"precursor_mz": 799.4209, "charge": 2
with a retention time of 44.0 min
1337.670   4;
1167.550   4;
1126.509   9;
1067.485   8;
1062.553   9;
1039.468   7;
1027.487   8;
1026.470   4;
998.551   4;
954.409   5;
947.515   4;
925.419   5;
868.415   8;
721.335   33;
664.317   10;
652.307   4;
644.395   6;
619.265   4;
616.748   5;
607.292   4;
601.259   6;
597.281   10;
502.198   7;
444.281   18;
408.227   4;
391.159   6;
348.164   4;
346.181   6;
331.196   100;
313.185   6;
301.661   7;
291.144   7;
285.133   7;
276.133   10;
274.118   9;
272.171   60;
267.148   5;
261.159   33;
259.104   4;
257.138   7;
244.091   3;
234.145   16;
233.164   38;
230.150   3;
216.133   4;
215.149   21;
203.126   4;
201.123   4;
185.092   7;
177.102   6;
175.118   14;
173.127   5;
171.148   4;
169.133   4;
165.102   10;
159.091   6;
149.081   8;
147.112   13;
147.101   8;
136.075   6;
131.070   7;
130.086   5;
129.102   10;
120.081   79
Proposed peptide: IFFQDGM(ox)VTVIPSK (99%)
Mods: oxidation on M7 | Formula: C74H116N16O21S | Theoretical neutral mass: 1596.8222 Da | Intensity explained: 52% | Source protein: Mucin-2 (Fcgbpl1, E9PVG8) | Termini: one end was not made by the enzyme
Fragment assignments: imm F (120.081), y1-18 (129.102), y1-17 (130.086), y1 (147.112), internal-VT-28 (173.127), internal-PS (185.092), internal-VT (201.123), y2-18 (216.133), a2 (233.164), y2 (234.145), internal-QD (244.091), b2 (261.159), internal-FQ (276.133), y3-18 (313.185), y3 (331.196), internal-FQD (391.159), b3 (408.227), y4 (444.281), y6 (644.395), y9 (947.515), y10-64 (998.551), y10 (1062.553), y12 (1337.670)

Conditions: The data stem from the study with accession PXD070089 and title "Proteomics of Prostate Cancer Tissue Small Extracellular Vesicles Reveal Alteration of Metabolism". Source organism: Mus musculus. The sample: material: prostate tissue small extracellular vesicles; extract: ultracentrifugation with iodixanol density cushion. Digest: trypsin. MS instrument: Q Exactive HF | fragmentation: HCD.